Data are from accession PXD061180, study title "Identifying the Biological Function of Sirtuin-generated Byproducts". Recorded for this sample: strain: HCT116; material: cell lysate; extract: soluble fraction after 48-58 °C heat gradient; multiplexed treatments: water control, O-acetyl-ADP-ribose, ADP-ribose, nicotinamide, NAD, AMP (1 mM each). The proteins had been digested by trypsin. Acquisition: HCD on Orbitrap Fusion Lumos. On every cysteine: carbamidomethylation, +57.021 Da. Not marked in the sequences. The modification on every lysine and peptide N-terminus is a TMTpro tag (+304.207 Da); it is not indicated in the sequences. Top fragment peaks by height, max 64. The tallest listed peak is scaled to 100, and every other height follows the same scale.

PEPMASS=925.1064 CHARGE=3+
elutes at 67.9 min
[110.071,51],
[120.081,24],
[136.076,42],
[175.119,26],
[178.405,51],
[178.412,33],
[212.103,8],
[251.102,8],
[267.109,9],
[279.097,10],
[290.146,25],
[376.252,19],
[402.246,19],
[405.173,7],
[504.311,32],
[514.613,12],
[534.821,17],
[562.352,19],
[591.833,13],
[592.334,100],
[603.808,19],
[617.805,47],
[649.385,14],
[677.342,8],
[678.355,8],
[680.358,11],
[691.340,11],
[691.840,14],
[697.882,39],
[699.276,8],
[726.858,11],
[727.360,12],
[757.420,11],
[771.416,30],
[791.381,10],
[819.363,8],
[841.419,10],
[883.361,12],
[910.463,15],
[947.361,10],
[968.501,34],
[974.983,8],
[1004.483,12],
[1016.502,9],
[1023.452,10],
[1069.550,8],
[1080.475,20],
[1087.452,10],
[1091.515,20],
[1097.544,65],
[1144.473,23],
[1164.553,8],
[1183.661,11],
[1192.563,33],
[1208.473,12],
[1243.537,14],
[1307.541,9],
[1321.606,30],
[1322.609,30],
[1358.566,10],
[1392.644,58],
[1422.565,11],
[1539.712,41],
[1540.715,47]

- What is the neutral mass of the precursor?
  Multiplying (m/z − 1.00728) by 3 gives a neutral mass of 2772.297 Da.

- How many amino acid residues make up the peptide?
  Number of residues: 22.

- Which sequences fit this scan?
  #1 TGVSFGDEHFAETSYYFEGGLR (99%)

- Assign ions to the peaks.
  m/z 110.071: immonium H
m/z 120.081: immonium F
m/z 136.076: immonium Y
m/z 175.119: y1
m/z 251.102: int. SY
m/z 267.109: int. EH
m/z 402.246: y4
m/z 562.352: b3
m/z 617.805: b9²⁺
m/z 649.385: b4
m/z 678.355: y6
m/z 691.340: b10²⁺
m/z 691.840: b10²⁺ 13C
m/z 726.858: b11²⁺
m/z 727.360: b11²⁺ 13C
m/z 791.381: b12²⁺
m/z 841.419: y7
m/z 968.501: b7
m/z 1004.483: y8
m/z 1069.550: a8
m/z 1091.515: y9
m/z 1097.544: b8
m/z 1192.563: y10
m/z 1321.606: y11
m/z 1322.609: y11 13C
m/z 1392.644: y12
m/z 1539.712: y13
m/z 1540.715: y13 13C

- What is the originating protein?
  Pseudouridylate synthase RPUSD2 (RPUSD2, Q8IZ73), residues 119 to 140.

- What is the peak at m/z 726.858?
  That peak, m/z 726.858, is b11²⁺: the first 11 residues (TGVSFGDEHFA), charge 2+.

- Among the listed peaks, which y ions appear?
  y1, y4, y6, y7, y8, y9, y10, y11, y12 and y13.